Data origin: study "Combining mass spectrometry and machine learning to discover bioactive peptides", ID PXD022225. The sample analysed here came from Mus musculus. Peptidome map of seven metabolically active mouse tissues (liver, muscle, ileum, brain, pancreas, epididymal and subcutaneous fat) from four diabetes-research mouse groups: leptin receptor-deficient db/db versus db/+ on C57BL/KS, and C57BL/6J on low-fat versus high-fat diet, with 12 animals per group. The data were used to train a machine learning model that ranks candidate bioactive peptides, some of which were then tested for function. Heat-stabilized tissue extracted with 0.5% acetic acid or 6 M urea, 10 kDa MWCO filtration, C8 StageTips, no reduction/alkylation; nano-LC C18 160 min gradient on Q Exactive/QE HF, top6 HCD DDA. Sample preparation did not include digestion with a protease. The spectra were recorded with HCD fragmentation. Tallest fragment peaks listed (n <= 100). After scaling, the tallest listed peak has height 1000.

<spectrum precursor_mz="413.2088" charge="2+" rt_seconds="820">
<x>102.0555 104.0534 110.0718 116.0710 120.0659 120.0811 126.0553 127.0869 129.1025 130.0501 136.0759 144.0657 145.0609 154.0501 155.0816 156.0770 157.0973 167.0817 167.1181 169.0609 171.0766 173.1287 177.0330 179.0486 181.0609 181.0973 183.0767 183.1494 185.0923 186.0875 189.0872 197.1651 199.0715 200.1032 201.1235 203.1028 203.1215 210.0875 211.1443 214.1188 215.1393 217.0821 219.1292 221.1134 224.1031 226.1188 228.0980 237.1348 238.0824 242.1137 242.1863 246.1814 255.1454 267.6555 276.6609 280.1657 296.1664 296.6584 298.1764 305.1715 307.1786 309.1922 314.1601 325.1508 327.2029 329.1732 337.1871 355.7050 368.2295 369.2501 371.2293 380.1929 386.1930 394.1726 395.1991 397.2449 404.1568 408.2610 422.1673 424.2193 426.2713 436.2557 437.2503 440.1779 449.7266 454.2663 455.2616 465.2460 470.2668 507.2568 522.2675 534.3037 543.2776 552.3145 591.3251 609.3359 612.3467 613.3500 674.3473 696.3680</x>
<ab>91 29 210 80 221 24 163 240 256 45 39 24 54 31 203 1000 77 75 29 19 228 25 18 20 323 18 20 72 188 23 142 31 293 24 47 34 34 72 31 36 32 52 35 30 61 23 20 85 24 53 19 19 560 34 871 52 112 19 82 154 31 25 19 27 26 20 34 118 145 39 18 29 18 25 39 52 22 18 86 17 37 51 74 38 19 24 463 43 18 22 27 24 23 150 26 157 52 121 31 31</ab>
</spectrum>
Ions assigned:
156.0770	y1
276.6609	y5^2
255.1454	y2
455.2616	y4
199.0715	b2-H2O
127.0869	internal-GP-CO
110.0718	imm H
155.0816	internal-GP
185.0923	internal-PS
609.3359	y6
305.1715	y6^2
552.3145	y5
368.2295	y3
189.0872	a2
296.1664	y6-H2O^2
102.0555	a1
237.1348	y2-H2O
298.1764	internal-PSI
157.0973	internal-PS-CO
167.0817	internal-PS-H2O
437.2503	y4-H2O
224.1031	internal-SGP-H2O
145.0609	internal-SG
242.1137	internal-SGP
280.1657	internal-PSI-H2O
397.2449	internal-PSIV
217.0821	b2
201.1235	internal-SI
440.1779	b5-H2O
219.1292	y4-H2O^2
267.6555	y5-H2O^2
696.3680	y7
591.3251	y6-H2O
173.1287	internal-SI-CO
534.3037	y5-H2O
ID: ESGPSIVH (prob. 0.99)
Mods: none | Chemical formula: C35H56N10O13 | Error: +0.3 ppm | Share of listed intensity explained: 65% | Bonds covered: 7 of 7 | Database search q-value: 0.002 | Residues the ladder does not order: none